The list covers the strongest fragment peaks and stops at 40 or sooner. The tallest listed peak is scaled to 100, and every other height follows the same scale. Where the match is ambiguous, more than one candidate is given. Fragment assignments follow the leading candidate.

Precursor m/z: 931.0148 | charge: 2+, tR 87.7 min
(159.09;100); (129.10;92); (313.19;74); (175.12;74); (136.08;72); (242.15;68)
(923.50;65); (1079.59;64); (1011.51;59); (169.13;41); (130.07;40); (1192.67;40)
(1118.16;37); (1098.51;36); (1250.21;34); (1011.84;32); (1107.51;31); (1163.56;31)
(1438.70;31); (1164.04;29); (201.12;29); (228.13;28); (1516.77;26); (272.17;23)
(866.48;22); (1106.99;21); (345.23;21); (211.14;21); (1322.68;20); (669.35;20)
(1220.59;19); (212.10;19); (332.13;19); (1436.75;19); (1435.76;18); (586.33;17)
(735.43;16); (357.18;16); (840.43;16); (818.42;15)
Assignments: y1-H2O (129.10), b3 (313.19), b2 (242.15), y8 (923.50), y10 (1079.59), y11 (1192.67), y7 (866.48), b6 (669.35), b14-H2O (1436.75), y13 (1435.76), internal INE (357.18)
Call: IQAINEIGVGPFSQFIK
Confidence: 90%
Modified residues: none; Molecular formula: C87H137N21O24; Calculated monoisotopic mass: 1860.0145 Da; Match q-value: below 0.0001; Species: Mus musculus; Neutral mass: 1860.015 Da

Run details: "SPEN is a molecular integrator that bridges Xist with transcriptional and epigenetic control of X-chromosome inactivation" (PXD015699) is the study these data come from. Organism(s): Mus musculus. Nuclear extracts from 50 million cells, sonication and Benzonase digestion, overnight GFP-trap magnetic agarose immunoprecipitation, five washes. The digest was prepared with trypsin. Instrument: Q Exactive HF-X; fragmentation: HCD.